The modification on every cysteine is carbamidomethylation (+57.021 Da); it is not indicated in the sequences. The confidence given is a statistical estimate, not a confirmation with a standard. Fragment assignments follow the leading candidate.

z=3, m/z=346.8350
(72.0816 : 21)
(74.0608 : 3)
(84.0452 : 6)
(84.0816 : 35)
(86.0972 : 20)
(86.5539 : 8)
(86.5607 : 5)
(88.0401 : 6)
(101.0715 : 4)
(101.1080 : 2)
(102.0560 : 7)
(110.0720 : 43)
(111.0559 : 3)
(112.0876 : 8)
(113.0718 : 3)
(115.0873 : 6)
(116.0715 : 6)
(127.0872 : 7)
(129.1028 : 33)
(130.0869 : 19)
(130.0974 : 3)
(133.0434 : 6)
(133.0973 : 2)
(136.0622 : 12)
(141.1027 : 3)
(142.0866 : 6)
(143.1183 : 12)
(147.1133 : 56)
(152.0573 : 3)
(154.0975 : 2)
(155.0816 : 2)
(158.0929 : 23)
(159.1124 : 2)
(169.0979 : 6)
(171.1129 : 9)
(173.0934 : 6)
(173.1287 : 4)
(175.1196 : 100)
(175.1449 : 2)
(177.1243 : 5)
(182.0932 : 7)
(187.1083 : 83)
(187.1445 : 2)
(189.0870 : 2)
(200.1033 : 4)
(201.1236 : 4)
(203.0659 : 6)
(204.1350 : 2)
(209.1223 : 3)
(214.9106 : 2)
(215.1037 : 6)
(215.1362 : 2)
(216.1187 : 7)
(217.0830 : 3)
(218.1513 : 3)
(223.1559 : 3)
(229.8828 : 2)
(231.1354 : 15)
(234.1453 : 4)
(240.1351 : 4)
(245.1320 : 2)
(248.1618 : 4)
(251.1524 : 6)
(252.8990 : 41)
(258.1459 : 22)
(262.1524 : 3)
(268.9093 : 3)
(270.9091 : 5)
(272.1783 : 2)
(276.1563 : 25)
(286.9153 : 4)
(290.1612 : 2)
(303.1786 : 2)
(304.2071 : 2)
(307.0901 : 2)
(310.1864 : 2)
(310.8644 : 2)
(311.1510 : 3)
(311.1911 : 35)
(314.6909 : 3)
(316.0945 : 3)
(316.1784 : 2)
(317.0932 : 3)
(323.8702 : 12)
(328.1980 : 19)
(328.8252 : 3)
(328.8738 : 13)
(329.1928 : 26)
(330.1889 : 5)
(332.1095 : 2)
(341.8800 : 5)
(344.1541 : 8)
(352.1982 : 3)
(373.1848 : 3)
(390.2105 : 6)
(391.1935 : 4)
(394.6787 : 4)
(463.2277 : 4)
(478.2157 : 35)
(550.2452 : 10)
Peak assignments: 175.12 is y1; 262.15 is y2; 390.21 is y3; 550.25 is y4; 344.15 is y5²⁺; 394.68 is y6²⁺; 251.15 is b2; 352.20 is b3; 245.13 is b4²⁺; 158.09 is y1-NH3; 373.18 is y3-NH3; 223.16 is a2; 74.06 is immonium T; 84.05 is immonium Q-NH3; 86.10 is immonium L/I; 101.07 is immonium Q; 110.07 is immonium H; 112.09 is immonium R-NH3; 133.04 is immonium C(cam)
Possible peptides: {"HLTHCQSR": "99%"}
Molecular formula: C41H67N17O13S
Calculated monoisotopic mass: 1037.4825 Da
Matched intensity: 26%
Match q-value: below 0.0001
Source protein: Chromosome alignment-maintaining phosphoprotein 1 (CHAMP1, Q96JM3)
Residues: 783-790
Neutral mass: 1037.483 Da
Stretches of unproven order: H1-L2

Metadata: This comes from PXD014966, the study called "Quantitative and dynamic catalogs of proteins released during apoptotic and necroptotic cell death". The sample was obtained from Homo sapiens. Sample details: treatment: vehicle (DMSO); time: 7 h; method: label-free. Digestion enzyme: trypsin. Precursor fragmentation: HCD.